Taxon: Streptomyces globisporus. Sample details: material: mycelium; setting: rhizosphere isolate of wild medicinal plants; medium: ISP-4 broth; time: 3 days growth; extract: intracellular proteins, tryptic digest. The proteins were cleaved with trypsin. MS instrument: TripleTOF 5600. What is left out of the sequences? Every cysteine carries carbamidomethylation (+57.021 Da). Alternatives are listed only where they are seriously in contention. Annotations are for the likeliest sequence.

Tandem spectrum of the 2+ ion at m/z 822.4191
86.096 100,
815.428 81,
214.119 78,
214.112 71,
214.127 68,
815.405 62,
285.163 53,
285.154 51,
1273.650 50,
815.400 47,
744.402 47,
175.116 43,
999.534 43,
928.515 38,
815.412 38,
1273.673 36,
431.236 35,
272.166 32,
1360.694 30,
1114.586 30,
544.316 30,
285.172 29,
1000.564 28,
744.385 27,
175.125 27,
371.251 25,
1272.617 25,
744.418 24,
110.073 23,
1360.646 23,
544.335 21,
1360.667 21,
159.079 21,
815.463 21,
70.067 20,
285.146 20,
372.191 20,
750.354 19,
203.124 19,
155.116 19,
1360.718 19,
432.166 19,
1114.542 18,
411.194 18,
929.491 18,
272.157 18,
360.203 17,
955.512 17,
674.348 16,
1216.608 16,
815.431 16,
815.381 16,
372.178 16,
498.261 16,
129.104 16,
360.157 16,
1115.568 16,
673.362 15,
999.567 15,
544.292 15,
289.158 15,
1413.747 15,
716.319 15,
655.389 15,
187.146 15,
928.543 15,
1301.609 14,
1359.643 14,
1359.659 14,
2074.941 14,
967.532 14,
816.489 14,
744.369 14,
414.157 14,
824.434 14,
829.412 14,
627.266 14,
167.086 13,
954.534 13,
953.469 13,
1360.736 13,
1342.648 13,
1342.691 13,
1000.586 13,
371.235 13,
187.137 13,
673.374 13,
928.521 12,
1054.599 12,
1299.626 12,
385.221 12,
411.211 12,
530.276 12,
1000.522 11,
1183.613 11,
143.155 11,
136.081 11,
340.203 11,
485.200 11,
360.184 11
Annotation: 86.096 = immonium L/I, 214.119 = b(2), 285.154 = b(3), 744.402 = y(7), 175.116 = y(1), 431.236 = y(4), 1114.586 = y(11), 544.316 = y(5), 372.191 = b(4), 411.194 = b(5)-H2O, 360.203 = y(3), 815.431 = y(8), 673.362 = y(6), 999.567 = y(10), 289.158 = y(2), 716.319 = b(8), 829.412 = b(9), 627.266 = b(7)-H2O, 953.469 = b(11)-H2O, 1342.648 = y(14)-NH3, 928.521 = y(9)
Proposed peptide: [+43.0058]-GLASGTDAIAAELAANR
Match probability: 90%
Mods: carbamylation on the N-terminus
Calculated mass: 1642.8275 Da
Precursor error: -2.3 ppm
Share of listed intensity explained: 26%
Source protein: 5-methyltetrahydropteroyltriglutamate--homocysteine methyltransferase (metE, A0ABN8VG45)
Location: 374-390
Measured neutral mass: 1642.824 Da
Order not shown by the fragments: G1-L2, G5-T6